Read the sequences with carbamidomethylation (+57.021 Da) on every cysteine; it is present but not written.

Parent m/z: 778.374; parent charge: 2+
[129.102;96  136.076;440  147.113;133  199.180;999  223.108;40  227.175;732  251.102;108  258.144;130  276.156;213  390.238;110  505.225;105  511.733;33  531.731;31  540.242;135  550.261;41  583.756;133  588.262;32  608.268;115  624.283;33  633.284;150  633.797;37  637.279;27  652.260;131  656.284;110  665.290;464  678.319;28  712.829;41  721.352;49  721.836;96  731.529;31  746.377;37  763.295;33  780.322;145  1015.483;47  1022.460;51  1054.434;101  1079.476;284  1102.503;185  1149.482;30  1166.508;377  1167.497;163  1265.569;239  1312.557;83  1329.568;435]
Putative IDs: {"LIYSGK(gg)QM(ox)NDEK": "99%"}
Mods: a diglycine remnant of ubiquitin on K6 and oxidation on M8; Molecular formula: C65H106N18O24S; Explained intensity: 87%; Backbone bonds with an ion: 10 of 11; Taxon: Mus musculus; Precursor neutral mass: 1554.733 Da
Fragment assignments: 147.113 -> y(1), 276.156 -> y(2), 505.225 -> y(4), 652.260 -> y(5), 780.322 -> y(6), 1022.460 -> y(7), 511.733 -> y(7)^2+, 1079.476 -> y(8), 540.242 -> y(8)^2+, 1166.508 -> y(9), 583.756 -> y(9)^2+, 1329.568 -> y(10), 665.290 -> y(10)^2+, 721.836 -> y(11)^2+, 227.175 -> b(2), 390.238 -> b(3), 129.102 -> y(1)-H2O, 258.144 -> y(2)-H2O, 588.262 -> y(5)-CH4SO, 763.295 -> y(6)-NH3, 1015.483 -> y(8)-CH4SO, 531.731 -> y(8)-NH3^2+, 1149.482 -> y(9)-NH3, 1265.569 -> y(10)-CH4SO, 1312.557 -> y(10)-NH3, 656.284 -> y(10)-H2O^2+, 712.829 -> y(11)-H2O^2+, 199.180 -> a(2), 746.377 -> precursor-CH4SO^2+, 223.108 -> int YS-CO, 251.102 -> int YS, 550.261 -> int YSGK(gg), 136.076 -> imm(Y)

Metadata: This one is from Mus musculus. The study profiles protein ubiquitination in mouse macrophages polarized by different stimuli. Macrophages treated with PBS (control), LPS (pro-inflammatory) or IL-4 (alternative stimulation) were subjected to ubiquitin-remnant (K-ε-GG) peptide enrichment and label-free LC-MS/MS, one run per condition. Sample details: material: macrophages; treatment: lipopolysaccharide; extract: K-ε-GG ubiquitin remnant peptide enrichment. Proteins were cut into peptides with trypsin. The spectra come from Q Exactive, and fragmentation was by HCD.